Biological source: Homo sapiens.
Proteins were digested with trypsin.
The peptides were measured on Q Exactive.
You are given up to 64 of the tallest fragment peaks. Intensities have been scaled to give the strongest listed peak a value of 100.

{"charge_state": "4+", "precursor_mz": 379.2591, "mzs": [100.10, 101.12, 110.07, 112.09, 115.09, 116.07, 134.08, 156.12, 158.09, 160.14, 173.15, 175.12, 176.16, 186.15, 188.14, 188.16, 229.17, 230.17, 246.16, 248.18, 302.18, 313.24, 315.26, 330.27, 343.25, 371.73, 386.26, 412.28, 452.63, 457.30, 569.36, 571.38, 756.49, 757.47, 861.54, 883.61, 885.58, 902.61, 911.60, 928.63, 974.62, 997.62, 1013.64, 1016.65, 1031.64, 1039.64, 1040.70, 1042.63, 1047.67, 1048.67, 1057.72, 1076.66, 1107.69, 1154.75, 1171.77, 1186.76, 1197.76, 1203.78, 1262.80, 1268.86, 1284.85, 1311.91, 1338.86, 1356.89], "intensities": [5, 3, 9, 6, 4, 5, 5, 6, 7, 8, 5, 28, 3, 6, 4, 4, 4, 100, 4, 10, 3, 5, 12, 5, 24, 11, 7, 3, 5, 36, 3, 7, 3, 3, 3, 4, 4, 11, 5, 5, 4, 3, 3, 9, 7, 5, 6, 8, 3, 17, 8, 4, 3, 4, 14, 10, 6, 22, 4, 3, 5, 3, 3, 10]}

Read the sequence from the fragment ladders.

Precursor m/z 379.2591 at 4+ works out to 1513.007 Da neutral mass.

With water plus a proton (19.018) as the starting point, the y ladder from the C-terminus reads:
y1 175.12: +156.10 = R
y2 246.16: +71.04 = A
y(n) 1057.72: +811.56 = an open gap
y(n) 1171.77: +114.05 = N
Interval from the last y ion to the full peptide (MH+): 342.24 = L/I with the terminal +229.16

Beginning at a proton (1.007), read the b ions from the N-terminus:
b1 343.25: +342.24 = L/I with the terminal +229.16
b2 457.30: +114.05 = N
b4 911.60: +454.30 = possibly K(+229.16) + P
b5 1268.86: +357.26 = K(+229.16)
End of the b ladder to MH+ - H2O: 227.14 = possibly A + R, or L/I + N, or Q + V

Partial sequence: (tmt)-LN[454.30]K(tmt)AR. Each L may be isoleucine.

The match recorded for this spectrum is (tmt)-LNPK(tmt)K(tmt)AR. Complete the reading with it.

454.30 Da is PK(tmt), whose residues add up to 454.311.
Peptide mass: 1513.007 Da (calculated).

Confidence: 98%
Peak annotations: 112.09: R-NH3 immonium, 158.09: y1-NH3, 175.12: y1, 230.17: cleaved tag, 246.16: y2, 315.26: a1, 343.25: b1, 457.30: b2, 569.36: internal NPK(tmt), 883.61: a4, 911.60: b4, 1040.70: y5-NH3, 1057.72: y5, 1154.75: y6-NH3, 1171.77: y6, 1268.86: b5